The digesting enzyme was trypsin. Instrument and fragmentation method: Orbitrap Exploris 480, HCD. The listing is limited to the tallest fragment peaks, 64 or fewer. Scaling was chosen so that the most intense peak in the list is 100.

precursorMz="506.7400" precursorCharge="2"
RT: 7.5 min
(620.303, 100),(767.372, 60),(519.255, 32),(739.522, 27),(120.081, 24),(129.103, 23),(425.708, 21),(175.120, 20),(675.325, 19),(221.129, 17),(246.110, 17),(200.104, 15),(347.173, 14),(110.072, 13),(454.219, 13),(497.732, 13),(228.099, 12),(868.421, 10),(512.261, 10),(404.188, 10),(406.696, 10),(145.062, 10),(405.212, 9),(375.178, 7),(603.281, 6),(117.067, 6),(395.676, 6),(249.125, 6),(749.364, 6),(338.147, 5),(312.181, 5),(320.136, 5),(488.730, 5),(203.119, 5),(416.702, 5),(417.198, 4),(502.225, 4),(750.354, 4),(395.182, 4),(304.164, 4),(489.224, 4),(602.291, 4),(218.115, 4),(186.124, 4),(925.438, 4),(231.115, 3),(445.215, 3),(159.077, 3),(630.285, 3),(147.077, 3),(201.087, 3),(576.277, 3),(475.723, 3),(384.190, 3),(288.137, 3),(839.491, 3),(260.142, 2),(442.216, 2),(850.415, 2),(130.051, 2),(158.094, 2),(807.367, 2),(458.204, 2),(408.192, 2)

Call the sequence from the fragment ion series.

In neutral form, the 2+ precursor at m/z 506.7400 has a mass of 1011.465 Da.

Starting from water plus a proton (19.018), the y series reads from the C-terminus:
y1 175.120: +156.102 = R
y2 304.164: +129.044 = E
y3 405.212: +101.048 = T
y4 519.255: +114.043 = N
y5 620.303: +101.048 = T
y6 767.372: +147.069 = F
y7 868.421: +101.049 = T
y8 925.438: +57.017 = G
Interval from the last y ion to the full peptide (MH+): 87.03 = S

b ions read from the N-terminal end; the starting point is a proton (1.007):
b2 145.062: +144.055 = a gap consistent with G + S
b3 246.110: +101.048 = T

Calculated mass 1011.462 Da; matched peptide SGTFTNTER.

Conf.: 0.99
Peaks accounted for: a2 (117.067); imm F (120.081); b2 (145.062); y1-NH3 (158.094); internal GT (159.077); y1 (175.120); a3 (218.115); internal TF-CO (221.129); b3-H2O (228.099); internal TF-H2O (231.115); b3 (246.110); internal TF (249.125); y2 (304.164); y6²⁺ (384.190); y3 (405.212); y7-H2O²⁺ (425.708); y8-H2O²⁺ (454.219); precursor-H2O²⁺ (497.732); y4-NH3 (502.225); y4 (519.255); y5-H2O (602.291); y5-NH3 (603.281); y5 (620.303); y6-H2O (749.364); y6 (767.372); y7-H2O (850.415); y7 (868.421); y8 (925.438)